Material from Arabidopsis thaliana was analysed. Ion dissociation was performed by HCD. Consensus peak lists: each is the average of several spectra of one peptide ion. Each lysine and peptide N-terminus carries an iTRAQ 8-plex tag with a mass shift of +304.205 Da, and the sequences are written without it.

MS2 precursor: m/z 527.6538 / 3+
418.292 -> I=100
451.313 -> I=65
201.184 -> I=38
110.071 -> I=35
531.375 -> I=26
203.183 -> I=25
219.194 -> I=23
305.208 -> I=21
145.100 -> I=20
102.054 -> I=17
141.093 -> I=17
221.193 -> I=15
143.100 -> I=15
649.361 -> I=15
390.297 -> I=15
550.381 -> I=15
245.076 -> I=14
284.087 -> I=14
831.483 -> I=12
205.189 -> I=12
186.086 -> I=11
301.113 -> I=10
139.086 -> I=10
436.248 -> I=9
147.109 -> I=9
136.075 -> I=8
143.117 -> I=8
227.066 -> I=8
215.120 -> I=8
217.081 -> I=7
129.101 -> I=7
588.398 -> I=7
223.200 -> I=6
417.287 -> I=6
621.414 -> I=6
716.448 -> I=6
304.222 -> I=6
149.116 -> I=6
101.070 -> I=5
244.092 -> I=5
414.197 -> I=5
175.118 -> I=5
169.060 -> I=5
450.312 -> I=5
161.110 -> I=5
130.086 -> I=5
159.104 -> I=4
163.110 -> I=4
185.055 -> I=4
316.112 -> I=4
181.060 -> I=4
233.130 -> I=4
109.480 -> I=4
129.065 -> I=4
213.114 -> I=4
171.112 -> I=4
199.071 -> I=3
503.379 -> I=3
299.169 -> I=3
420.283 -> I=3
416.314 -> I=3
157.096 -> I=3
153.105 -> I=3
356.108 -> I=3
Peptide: IIGQDEAVK - 99%
PTMs: only the fixed ones | Molecular formula: C56[13C]14H121N17[15N]2O21 | Monoisotopic mass: 1579.9395 Da | Matched intensity: 42% | Protein: Chaperone protein ClpC1, chloroplastic (CLPC1, Q9FI56) | Location: 610-618 | Organism: Arabidopsis thaliana
Fragment assignments: 101.070 imm. Q, 102.054 imm. E, 299.169 IGQ internal, 301.113 GQD internal, 305.208 intact tag, 316.112 DEA internal, 390.297 a(1), 414.197 IGQD internal, 418.292 b(1), 451.313 y(1), 503.379 a(2), 531.375 b(2), 550.381 y(2), 588.398 b(3), 621.414 y(3), 716.448 b(4), 831.483 b(5)